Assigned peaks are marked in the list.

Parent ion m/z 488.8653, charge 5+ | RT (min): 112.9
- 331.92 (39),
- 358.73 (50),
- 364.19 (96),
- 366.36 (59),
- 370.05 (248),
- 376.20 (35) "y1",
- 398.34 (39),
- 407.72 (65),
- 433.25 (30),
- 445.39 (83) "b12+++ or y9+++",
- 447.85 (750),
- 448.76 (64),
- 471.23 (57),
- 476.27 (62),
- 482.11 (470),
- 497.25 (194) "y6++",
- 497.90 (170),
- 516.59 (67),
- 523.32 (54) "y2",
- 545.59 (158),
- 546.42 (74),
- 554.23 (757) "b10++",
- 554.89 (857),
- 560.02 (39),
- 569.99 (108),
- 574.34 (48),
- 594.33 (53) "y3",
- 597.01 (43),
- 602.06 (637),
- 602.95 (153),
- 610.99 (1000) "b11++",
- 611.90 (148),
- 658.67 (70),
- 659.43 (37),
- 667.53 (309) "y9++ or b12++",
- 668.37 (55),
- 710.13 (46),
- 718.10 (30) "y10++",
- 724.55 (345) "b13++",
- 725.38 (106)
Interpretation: FAHIDGDHLTLLNVYHAFK[TMT6plex]
How sure: 99%
Mods: a TMT 6/10/11-plex tag on K19
Calculated monoisotopic mass: 2439.2902 Da
Cleavages seen: 7 of 18
Measured neutral mass: 2439.290 Da
Order not fixed by the main ion series: F1-L9, L12-N13, V14-H16

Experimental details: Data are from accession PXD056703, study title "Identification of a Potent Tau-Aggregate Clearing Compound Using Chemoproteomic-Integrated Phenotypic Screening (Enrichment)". Sample: Homo sapiens. Chemoproteomic target identification for a tau-aggregate clearing compound: SH-SY5Y cells were treated with photoaffinity/alkyne probe compounds with or without excess competitor compound, and probe-labelled proteins were enriched and quantified by TMT multiplexing. The study aims to find the protein targets (e.g. ER thioredoxin-domain proteins) that mediate tau aggregate clearance. The sample was digested using trypsin. The measurements used Orbitrap Fusion Lumos as the mass spectrometer and CID for fragmentation. Low-resolution MS/MS; allow 0.5 m/z on fragment masses.